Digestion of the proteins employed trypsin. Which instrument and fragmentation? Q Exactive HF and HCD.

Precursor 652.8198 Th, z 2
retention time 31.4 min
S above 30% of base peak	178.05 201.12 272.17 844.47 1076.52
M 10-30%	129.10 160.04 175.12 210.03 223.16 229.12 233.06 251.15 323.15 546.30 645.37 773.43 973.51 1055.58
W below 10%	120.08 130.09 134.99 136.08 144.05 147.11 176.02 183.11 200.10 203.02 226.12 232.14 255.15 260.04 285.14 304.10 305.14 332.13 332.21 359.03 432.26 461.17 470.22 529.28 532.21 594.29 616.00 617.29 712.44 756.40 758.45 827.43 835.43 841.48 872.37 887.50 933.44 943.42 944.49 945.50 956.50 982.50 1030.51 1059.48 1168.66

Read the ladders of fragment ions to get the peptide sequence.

The precursor appears at m/z 652.8198 with charge 2+; its neutral mass is 1303.625 Da.

With water plus a proton (19.018) as the starting point, the y ladder from the C-terminus reads:
y1 175.12: +156.10 = R
y2 232.14: +57.02 = G
y4 432.26: +200.12 = a gap, perhaps L/I + S, or T + V
y5 546.30: +114.04 = N
y6 645.37: +99.07 = V
y7 773.43: +128.06 = Q
y8 844.47: +71.04 = A
y9 973.51: +129.04 = E
y10 1076.52: +103.01 = C
Gap between the last y ion and the whole peptide (MH+): 228.11 = a gap, perhaps D + L/I, or E + V, or M + P

Take a proton (1.007) as the start and read the b series from the N-terminus:
b2 229.12: +228.11 = a gap, perhaps D + L/I, or E + V, or M + P
b3 332.13: +103.01 = C
b4 461.17: +129.04 = E
b5 532.21: +71.04 = A

Combined: <gap 228.11>CEAQVN<gap 200.12>GR. These steps give only the mass of each gap.

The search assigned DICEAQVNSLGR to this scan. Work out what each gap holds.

- DI: calculated 228.111, observed 228.11
- SL: calculated 200.116, observed 200.12
Its calculated mass is 1303.619 Da, and the precursor gives 1303.625.

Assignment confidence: near certain
Peak assignments:
  175.12 y1
  232.14 y2
  432.26 y4
  546.30 y5
  645.37 y6
  773.43 y7
  844.47 y8
  973.51 y9
  1076.52 y10
  229.12 b2
  332.13 b3
  461.17 b4
  532.21 b5
  529.28 y5-NH3
  756.40 y7-NH3
  827.43 y8-NH3
  1059.48 y10-NH3
  201.12 a2
  200.10 AQ internal
  233.06 CE internal
  304.10 CEA internal